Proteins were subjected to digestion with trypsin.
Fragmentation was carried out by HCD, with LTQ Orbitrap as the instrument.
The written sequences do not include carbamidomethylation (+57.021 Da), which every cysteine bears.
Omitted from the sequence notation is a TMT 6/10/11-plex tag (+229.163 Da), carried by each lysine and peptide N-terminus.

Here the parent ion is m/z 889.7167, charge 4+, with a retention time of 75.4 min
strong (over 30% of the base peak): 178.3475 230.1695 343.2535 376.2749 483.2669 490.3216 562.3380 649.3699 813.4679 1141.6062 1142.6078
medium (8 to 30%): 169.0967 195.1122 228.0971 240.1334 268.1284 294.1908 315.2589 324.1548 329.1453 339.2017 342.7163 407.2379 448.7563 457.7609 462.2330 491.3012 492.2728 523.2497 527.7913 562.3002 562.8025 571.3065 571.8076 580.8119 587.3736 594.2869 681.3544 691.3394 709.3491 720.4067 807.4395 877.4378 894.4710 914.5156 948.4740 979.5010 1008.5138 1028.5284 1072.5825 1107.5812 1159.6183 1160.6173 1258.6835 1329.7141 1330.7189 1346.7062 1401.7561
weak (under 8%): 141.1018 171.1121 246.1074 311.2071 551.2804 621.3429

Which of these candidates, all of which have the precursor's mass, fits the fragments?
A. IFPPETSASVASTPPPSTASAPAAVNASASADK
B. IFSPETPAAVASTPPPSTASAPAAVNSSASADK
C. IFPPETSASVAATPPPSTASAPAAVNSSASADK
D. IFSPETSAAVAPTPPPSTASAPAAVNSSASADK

Option: C; peptide: IFPPETSASVAATPPPSTASAPAAVNSSASADK. How many b and y ions match? 17 for A, 14 for B, 20 for C and 13 for D.

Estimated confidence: 99%
Ions assigned:
141.10	AP-CO internal
169.10	AP internal
171.11	VA internal
195.11	PP internal
228.10	SAS-H2O internal
230.17	intact tag
240.13	APA internal
246.11	SAS internal
315.26	a1
324.15	PPE internal
339.20	PAAV internal
343.25	b1
376.27	y1
490.32	b2
491.30	y2
551.28	PPPSTA internal
562.34	y3
580.81	y10-H2O^2
587.37	b3
649.37	y4
720.41	y5
807.44	y6
813.47	b5
877.44	y7-NH3
894.47	y7
914.52	b6
979.50	y19^2
1008.51	y8
1072.58	b8
1107.58	y9
1141.61	b9-H2O
1142.61	b9-H2O isotope
1159.62	b9
1160.62	y10-H2O
1258.68	b10
1329.71	b11
1330.72	b11 isotope
1346.71	y12